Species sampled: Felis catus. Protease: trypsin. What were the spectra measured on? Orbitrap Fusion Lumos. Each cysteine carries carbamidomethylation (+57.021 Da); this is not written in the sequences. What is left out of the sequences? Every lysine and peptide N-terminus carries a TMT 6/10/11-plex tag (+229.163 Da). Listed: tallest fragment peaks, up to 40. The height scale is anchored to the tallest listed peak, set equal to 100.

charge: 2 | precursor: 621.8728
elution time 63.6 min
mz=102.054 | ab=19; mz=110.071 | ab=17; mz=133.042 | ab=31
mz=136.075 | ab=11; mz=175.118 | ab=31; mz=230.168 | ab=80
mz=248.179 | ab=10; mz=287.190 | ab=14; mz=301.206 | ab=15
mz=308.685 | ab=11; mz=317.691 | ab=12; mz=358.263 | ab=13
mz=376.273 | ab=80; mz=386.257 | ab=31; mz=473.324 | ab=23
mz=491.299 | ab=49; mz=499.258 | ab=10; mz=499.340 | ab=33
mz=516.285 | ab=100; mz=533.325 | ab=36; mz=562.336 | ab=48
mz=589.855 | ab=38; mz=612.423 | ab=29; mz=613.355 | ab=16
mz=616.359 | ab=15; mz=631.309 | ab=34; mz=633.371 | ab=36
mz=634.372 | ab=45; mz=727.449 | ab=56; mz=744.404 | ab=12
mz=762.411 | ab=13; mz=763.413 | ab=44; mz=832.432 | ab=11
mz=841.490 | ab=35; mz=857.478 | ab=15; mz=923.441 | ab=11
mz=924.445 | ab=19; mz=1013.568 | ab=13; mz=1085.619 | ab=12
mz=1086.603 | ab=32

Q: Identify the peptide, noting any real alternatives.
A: {"GVLIN[Deamidated]NINR": 0.99}

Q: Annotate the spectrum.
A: 175.118: y1; 230.168: whole tag; 287.190: b1; 358.263: a2; 386.257: b2; 499.258: y4-NH3; 499.340: b3; 516.285: y4; 612.423: b4; 613.355: precursor-NH3++; 631.309: y5; 727.449: b5; 841.490: b6; 857.478: y7

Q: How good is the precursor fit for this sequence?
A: Theoretical m/z 621.8720; mass error +1.3 ppm.

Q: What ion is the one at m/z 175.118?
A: The signal at m/z 175.118 corresponds to y1, namely the last residue (R), charge 1+.

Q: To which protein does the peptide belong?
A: Eukaryotic translation initiation factor 2 subunit 1 (EIF2S1, A0ABI8AB23), residues 174 to 182.